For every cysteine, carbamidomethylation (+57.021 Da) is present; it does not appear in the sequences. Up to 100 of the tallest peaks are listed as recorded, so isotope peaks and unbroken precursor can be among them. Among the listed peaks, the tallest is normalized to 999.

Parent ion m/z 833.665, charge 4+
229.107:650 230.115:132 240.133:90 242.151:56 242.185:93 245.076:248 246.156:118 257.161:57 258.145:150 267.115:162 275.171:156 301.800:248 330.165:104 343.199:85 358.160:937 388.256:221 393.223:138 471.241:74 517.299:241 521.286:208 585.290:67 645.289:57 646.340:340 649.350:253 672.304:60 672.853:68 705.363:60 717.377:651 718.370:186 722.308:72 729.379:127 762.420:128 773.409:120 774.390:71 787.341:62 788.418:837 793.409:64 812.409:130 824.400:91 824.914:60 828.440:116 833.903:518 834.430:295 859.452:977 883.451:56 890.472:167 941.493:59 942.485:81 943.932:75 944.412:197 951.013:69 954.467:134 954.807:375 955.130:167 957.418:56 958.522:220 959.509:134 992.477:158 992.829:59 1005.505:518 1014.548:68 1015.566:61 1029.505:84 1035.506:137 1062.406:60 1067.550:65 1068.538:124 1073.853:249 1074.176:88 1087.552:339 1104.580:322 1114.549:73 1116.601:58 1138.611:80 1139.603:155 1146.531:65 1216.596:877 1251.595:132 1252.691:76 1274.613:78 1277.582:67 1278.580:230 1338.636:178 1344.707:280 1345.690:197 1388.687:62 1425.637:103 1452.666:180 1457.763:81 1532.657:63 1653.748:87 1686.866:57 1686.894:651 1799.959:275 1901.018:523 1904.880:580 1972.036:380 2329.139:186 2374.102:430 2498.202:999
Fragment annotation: 275.171 y2, 388.256 y3, 517.299 y4, 646.340 y5, 717.377 y6, 788.418 y7, 859.452 y8, 958.522 y9, 1087.552 y10, 1216.596 y11, 1344.707 y12, 672.853 y12(2+), 1457.763 y13, 793.409 y14(2+), 1686.894 y15, 1799.959 y16, 1901.018 y17, 951.013 y17(2+), 1972.036 y18, 954.467 y26(3+), 358.160 b3, 471.241 b4, 787.341 b7, 1532.657 b14, 2374.102 b21, 257.161 y2-18, 258.145 y2-17, 941.493 y9-17, 942.485 y17-17(2+), 1114.549 b20-17(2+), 330.165 a3, 230.115 TQ internal, 242.151 QL internal, 242.185 LK internal, 245.076 DE internal, 343.199 ITQ internal, 954.807 y26(3+) isotope
Candidate peptides:
1) IDELSNDSKDNEATITQLKEEVAAAEELQK (0.99)
Modified residues: none; Formula: C139H231N37O57; Theoretical neutral mass: 3330.6315 Da; Explained intensity: 50%; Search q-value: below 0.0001; From protein: Uncharacterized protein (SMACR_03465, A0A8S8ZXP4); Location: 681-710; Order not shown by the fragments: I1-E3, S5-D7, S8-E12, Q29-K30

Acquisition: The sample is from Sordaria macrospora. Sample details: strain: R19027 (wild type); genotype: wild type; genome: PRJNA391581; material: mycelium; time: 7 days; medium: BMM liquid medium; method: trypsin digestion, pH 8. Protein digestion was performed with trypsin.